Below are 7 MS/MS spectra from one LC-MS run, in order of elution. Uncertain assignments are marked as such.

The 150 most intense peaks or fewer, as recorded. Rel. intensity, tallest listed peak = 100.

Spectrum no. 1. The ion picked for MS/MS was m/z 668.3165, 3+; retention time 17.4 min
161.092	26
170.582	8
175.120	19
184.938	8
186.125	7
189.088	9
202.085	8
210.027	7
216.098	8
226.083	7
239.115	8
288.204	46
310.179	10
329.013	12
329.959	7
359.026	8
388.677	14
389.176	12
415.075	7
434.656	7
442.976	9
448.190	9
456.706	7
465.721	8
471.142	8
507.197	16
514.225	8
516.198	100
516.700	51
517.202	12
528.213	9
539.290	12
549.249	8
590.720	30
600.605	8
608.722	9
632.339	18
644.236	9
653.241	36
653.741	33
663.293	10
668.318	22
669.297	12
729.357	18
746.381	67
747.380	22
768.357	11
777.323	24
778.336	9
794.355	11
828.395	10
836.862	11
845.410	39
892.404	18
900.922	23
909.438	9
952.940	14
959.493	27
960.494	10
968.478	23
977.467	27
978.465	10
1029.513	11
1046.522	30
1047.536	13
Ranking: {"QQTHANNYSNVNTQDIR": "90%"}
Formula: C81H127N29O31
Calculated mass: 2001.9253 Da
Precursor error: +1.2 ppm
Bonds covered: 7 of 16
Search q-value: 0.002
Observed mass: 2001.928 Da
Order not fixed by the main ion series: Q1-N7, N10-V11, T13-D15
Identified fragments: 175.12 [y1], 239.12 [b2-H2O], 288.20 [y2], 388.68 [b7-H2O++], 389.18 [b7-H2O++ isotope], 632.34 [y5], 663.29 [b6-NH3], 668.32 [parent+++], 729.36 [y6-NH3], 746.38 [y6], 747.38 [y6 isotope], 777.32 [b7-NH3], 794.36 [b7], 959.49 [y8], 960.49 [y8 isotope], 1046.52 [y9]

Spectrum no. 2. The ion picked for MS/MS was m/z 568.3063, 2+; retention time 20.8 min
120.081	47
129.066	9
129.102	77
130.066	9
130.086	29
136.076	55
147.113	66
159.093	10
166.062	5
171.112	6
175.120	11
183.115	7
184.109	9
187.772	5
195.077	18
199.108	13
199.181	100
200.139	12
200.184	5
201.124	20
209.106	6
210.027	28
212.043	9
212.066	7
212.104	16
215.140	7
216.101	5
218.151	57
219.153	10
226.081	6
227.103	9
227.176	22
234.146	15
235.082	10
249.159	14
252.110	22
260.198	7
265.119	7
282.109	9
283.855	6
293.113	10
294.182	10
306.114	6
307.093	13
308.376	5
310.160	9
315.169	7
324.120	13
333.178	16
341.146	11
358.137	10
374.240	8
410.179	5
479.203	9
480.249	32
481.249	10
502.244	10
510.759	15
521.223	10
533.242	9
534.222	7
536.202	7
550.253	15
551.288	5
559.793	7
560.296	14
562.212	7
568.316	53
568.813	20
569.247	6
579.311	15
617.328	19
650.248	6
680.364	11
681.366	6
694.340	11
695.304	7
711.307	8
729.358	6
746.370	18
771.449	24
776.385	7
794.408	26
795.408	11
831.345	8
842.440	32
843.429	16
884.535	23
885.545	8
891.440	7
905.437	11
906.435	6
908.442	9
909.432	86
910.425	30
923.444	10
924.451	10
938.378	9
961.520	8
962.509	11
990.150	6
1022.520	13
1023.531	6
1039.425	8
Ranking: {"IIYENENIK": "98%"}
Formula: C51H82N12O17
Calculated mass: 1134.5921 Da
Precursor error: +5.2 ppm
Bonds covered: 7 of 8
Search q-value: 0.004
Observed mass: 1134.598 Da
Order not fixed by the main ion series: N5-E6
Identified fragments: 129.10 [y1-H2O], 130.09 [y1-NH3], 136.08 [immonium Y], 147.11 [y1], 199.18 [a2], 200.18 [a2 isotope], 227.18 [b2], 260.20 [y2], 358.14 [int. NEN], 374.24 [y3], 536.20 [int. YENE], 559.79 [parent-NH3++], 617.33 [y5], 746.37 [y6], 909.43 [y7], 1022.52 [y8], 1023.53 [y8 isotope]
Probably co-isolated: NPENTVFDAK (2+, m/z 567.78): 212.10 [b2], 218.15 [y2], 333.18 [y3], 341.15 [b3], 480.25 [y4], 579.31 [y5], 680.36 [y6], 794.41 [y7], 923.44 [y8]

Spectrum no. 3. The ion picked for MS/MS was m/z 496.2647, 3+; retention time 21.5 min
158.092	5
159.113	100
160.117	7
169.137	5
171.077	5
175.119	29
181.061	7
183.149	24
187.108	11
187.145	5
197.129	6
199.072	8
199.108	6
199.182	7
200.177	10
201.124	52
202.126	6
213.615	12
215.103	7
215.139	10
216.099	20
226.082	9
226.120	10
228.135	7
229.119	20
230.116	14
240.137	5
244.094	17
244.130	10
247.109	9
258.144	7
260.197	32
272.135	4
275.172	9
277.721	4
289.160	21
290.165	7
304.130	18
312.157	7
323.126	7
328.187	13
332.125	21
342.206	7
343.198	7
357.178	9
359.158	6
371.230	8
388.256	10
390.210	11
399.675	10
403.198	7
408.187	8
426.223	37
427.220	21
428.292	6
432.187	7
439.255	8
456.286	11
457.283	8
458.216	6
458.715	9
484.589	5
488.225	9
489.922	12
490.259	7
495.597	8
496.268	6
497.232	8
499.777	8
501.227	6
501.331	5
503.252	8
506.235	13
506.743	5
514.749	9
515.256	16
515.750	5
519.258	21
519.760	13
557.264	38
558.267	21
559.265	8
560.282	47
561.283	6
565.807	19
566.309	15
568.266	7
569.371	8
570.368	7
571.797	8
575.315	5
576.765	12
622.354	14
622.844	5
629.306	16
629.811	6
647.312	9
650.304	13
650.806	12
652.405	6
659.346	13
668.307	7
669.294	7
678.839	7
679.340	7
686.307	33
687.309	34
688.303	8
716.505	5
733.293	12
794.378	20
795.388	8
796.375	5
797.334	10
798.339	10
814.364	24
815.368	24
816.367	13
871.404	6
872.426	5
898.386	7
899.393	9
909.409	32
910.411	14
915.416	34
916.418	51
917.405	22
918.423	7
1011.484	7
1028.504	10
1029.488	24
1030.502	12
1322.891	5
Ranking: not identified
Observed mass: 1485.772 Da
Seems to contain ions of: KVDILTQEMHNR (3+, m/z 495.26): 175.12 [y1], 289.16 [y2], 343.20 [b3], 426.22 [y3], 557.26 [y4], 686.31 [y5], 814.36 [y6], 915.42 [y7]

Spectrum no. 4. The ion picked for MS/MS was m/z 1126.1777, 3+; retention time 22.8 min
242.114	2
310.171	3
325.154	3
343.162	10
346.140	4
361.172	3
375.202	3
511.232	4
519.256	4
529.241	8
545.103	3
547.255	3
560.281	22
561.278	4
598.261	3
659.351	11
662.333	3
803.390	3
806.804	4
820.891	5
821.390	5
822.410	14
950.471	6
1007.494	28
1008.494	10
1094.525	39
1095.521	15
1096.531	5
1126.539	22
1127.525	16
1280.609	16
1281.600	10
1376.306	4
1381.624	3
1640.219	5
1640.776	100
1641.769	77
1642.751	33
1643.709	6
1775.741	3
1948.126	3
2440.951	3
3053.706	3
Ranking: none found
Observed mass: 3375.511 Da

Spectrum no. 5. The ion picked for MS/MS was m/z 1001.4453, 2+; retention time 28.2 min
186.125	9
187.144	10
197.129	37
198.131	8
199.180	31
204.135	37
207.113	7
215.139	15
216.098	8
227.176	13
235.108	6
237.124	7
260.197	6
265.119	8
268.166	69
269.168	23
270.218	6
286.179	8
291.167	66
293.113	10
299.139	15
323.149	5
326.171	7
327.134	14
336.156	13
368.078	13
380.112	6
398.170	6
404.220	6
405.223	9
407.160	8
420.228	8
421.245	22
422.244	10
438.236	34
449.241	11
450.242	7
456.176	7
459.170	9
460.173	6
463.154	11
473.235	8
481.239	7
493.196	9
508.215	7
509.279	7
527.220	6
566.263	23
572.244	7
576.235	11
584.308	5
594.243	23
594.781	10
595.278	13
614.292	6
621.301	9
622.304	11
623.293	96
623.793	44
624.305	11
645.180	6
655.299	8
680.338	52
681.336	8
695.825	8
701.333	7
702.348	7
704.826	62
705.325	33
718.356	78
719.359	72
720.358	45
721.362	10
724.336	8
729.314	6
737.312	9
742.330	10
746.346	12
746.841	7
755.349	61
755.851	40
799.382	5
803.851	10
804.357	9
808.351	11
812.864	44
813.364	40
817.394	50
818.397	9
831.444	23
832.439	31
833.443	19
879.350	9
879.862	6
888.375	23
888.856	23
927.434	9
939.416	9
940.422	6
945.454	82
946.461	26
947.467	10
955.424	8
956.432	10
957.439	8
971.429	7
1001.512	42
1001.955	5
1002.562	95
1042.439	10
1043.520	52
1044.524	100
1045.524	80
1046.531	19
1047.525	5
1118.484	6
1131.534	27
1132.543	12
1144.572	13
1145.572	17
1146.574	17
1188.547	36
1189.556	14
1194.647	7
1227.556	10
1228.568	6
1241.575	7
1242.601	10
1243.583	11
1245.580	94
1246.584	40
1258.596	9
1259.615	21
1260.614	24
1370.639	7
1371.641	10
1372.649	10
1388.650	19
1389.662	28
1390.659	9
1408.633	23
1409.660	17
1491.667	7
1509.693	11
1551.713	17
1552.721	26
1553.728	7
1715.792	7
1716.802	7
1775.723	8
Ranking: unassigned
Observed mass: 2000.876 Da
Seems to contain ions of: LTAYYENTPDLPSNC[Carbamidomethyl]IK (2+, m/z 999.98): 215.14 [b2], 260.20 [y2], 420.23 [y3], 449.24 [b4], 621.30 [y5], 718.36 [y6], 831.44 [y7], 946.46 [y8], 956.43 [b8], 1043.52 [y9], 1144.57 [y10]

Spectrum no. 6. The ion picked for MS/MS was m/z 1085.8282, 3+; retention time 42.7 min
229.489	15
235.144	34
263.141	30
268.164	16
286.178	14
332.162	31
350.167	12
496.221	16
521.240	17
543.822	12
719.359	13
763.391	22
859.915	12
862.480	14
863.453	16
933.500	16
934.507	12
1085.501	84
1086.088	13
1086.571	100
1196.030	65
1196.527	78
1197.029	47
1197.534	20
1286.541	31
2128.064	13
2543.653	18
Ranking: {"YVSVVMADPPWDIHMDLPYGTMTDNEMK": "60%", "other": "40%"}
Observed mass: 3254.463 Da
Identified fragments: 235.14 [a2], 263.14 [b2], 268.16 [int. VSV-H2O], 286.18 [int. VSV], 332.16 [b3-H2O], 350.17 [b3], 496.22 [int. DPPW], 521.24 [y4], 1196.03 [y20++], 1196.53 [y20++ isotope], 1197.03 [y20++ 2nd isotope], 1197.53 [y20++ 3rd isotope], 1286.54 [y11]

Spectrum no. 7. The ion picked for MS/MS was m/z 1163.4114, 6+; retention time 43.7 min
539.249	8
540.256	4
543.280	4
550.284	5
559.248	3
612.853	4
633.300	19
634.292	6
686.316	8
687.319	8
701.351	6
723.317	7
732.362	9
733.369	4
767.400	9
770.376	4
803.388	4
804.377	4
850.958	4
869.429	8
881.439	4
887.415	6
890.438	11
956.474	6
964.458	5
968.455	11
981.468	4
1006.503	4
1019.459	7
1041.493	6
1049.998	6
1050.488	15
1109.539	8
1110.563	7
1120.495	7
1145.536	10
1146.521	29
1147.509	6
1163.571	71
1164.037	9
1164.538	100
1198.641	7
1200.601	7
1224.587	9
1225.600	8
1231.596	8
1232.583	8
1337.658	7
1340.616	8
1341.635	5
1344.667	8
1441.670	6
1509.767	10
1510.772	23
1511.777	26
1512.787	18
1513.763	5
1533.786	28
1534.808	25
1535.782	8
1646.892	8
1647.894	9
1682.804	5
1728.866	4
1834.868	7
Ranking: unidentified
Observed mass: 6974.425 Da

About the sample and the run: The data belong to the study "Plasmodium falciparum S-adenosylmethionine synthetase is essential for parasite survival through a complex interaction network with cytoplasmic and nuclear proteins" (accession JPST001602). The study characterises S-adenosylmethionine synthetase (PfSAMS) of Plasmodium falciparum with a conditional knockdown and proximity-dependent biotin identification (BioID). Parasite lines expressing PfSAMS fused to GFP-BirA were biotin-labelled, and biotinylated proteins from schizonts or gametocytes were enriched on streptavidin and compared with controls to define the PfSAMS interaction network. Sample details: organism: Plasmodium falciparum; strain: NF54; extract: streptavidin pull-down of biotinylated proteins; method: nanoLC-MS/MS Orbitrap Exploris 480 DDA positive mode. Digestion protease: trypsin. Fragmentation method: HCD.